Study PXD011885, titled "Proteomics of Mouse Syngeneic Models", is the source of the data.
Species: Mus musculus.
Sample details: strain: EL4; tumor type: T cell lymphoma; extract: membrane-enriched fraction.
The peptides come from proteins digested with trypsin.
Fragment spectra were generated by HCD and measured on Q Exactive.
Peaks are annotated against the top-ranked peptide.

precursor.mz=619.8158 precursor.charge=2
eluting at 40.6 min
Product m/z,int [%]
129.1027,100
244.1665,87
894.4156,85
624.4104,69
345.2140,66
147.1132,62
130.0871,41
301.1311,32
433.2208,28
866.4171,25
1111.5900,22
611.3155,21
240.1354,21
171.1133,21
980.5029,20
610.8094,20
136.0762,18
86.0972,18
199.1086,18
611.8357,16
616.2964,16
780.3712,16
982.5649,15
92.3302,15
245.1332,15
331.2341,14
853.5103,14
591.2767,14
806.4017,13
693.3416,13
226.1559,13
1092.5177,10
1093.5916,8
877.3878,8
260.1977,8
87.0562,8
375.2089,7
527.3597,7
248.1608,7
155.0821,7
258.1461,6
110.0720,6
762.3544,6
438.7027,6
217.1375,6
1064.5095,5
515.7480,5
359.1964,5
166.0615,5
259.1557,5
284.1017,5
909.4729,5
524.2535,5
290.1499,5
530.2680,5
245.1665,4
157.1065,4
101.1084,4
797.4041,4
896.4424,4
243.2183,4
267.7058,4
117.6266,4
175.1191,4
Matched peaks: y1 147.1132, y2 248.1608, y3 345.2140, y7 806.4017, b3 433.2208, b4 530.2680, b5 693.3416, b6 780.3712, b7 894.4156, b9 1092.5177, y1-H2O 129.1027, y1-NH3 130.0871, y9-H2O 1064.5095, b6-H2O 762.3544, b7-NH3 877.3878, b7-H2O 2+ 438.7027, a7 866.4171, parent-H2O 2+ 610.8094, immonium N 87.0562, immonium K 101.1084, immonium Y 136.0762, parent-H2O 2+ isotope 611.3155
ID: RFEPYSNPTK, probability 99%
PTMs: none | Calculated mass: 1237.6091 Da | Error: +6.4 ppm | Bonds covered: 7 of 9 | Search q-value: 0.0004 | Protein: Heterogeneous nuclear ribonucleoprotein M (Hnrnpm, Q9D0E1) | Location: 59-68 | Protein's organism: Mus musculus | Precursor neutral mass: 1237.617 Da | Cleavage: one end was not made by the enzyme | Order not fixed by the main ion series: R1-E3